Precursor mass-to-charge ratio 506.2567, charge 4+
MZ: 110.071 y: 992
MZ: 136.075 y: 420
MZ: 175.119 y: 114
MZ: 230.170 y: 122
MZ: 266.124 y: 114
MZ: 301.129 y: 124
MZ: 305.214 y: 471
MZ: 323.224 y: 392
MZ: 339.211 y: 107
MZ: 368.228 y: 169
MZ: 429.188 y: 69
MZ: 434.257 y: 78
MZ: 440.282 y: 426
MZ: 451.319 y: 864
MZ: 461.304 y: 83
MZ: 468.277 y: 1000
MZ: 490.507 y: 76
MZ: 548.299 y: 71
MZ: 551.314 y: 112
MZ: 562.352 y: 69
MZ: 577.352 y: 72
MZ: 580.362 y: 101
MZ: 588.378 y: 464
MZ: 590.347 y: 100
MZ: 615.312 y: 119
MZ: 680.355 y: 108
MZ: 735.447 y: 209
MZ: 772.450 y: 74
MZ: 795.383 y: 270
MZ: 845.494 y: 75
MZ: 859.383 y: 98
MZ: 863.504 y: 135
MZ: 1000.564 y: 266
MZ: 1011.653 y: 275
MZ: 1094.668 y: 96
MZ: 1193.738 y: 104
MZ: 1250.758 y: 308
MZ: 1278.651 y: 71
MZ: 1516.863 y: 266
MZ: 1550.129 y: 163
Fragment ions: [(451.32, "y1 +K[+304.2071]"), (588.38, "y2 +H"), (735.45, "y3 +F"), (368.23, "y3^2"), (863.50, "y4 +Q"), (1000.56, "y5 +H"), (1278.65, "y7 +DY"), (468.28, "b1 +[+304.2071]-Y"), (615.31, "b2 +M[+15.9949]"), (859.38, "b4 +ED"), (845.49, "y4-H2O"), (551.31, "b2-CH4SO"), (680.36, "b3-CH4SO"), (795.38, "b4-CH4SO"), (440.28, "a1"), (266.12, "internal-HQ"), (301.13, "internal-YH"), (429.19, "internal-YHQ"), (110.07, "imm(H)"), (136.08, "imm(Y)"), (305.21, "intact tag")]
Peptide matches:
- [+304.2071]-YM[+15.9949]EDYHQFHK[+304.2071] - secure
Elemental formula: C80[13C]14H134N18[15N]4O25S
Theoretical neutral mass: 2020.9962 Da
Bond coverage: 9 of 9

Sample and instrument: organism=Mus musculus. Sample conditions: strain: C57BL/6J; genotype: wild type; mixed in run: ages 6, 15, 24 and 30 months. The digest was prepared with trypsin. Instrument of acquisition: Orbitrap Fusion Lumos.